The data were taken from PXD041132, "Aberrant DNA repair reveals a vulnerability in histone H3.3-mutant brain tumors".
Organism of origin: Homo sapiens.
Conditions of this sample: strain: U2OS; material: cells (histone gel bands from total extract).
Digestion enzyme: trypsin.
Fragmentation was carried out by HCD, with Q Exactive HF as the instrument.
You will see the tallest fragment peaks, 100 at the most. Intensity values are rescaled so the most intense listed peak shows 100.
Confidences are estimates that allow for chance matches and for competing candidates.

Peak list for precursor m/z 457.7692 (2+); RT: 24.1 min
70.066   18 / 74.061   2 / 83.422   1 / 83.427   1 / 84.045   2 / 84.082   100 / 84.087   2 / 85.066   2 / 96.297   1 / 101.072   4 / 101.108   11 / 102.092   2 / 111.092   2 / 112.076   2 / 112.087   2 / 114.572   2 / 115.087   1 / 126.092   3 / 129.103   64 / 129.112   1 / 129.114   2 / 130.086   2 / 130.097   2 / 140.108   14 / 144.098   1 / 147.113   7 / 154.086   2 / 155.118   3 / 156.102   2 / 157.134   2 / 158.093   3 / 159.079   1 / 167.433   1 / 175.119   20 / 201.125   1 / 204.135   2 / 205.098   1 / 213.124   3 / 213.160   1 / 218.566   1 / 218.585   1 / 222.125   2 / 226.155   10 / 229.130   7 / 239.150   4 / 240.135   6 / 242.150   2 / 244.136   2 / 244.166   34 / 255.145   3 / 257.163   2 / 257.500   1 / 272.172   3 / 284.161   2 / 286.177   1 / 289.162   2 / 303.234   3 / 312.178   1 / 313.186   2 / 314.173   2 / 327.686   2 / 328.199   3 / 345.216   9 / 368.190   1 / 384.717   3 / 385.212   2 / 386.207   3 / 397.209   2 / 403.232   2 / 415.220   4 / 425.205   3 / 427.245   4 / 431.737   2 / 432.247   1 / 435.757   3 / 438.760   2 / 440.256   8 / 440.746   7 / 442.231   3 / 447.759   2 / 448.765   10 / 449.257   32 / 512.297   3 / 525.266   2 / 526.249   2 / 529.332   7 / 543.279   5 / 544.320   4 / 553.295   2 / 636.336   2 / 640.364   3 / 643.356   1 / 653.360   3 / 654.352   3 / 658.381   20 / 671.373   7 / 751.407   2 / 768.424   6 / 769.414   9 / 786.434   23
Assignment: KQEK[+56.0262]TPK - 0.90
Formula: C40H71N11O13 | Precursor error: +0.6 ppm | Share of listed intensity explained: 71% | Bond coverage: 6 of 6 | Measured neutral mass: 913.524 Da | Stretches of unproven order: none
Fragment annotation: 147.11: y1, 244.17: y2, 345.22: y3, 529.33: y4, 658.38: y5, 786.43: y6, 257.16: b2, 386.21: b3, 671.37: b5, 768.42: b6, 384.72: b6(2+), 129.10: y1-H2O, 130.09: y1-NH3, 226.16: y2-H2O, 640.36: y5-H2O, 769.41: y6-NH3, 385.21: y6-NH3(2+), 239.15: b2-H2O, 240.14: b2-NH3, 368.19: b3-H2O, 553.30: b4-NH3, 653.36: b5-H2O, 654.35: b5-NH3, 751.41: b6-NH3, 101.11: a1, 448.77: parent-H2O(2+), 449.26: parent-NH3(2+), 397.21: int EK[+56.0262]T-H2O, 415.22: int EK[+56.0262]T, 442.23: int QEK[+56.0262], 543.28: int QEK[+56.0262]T, 70.07: imm(P), 74.06: imm(T), 84.05: imm(E-H2O), 84.08: imm(K-NH3), 101.07: imm(Q)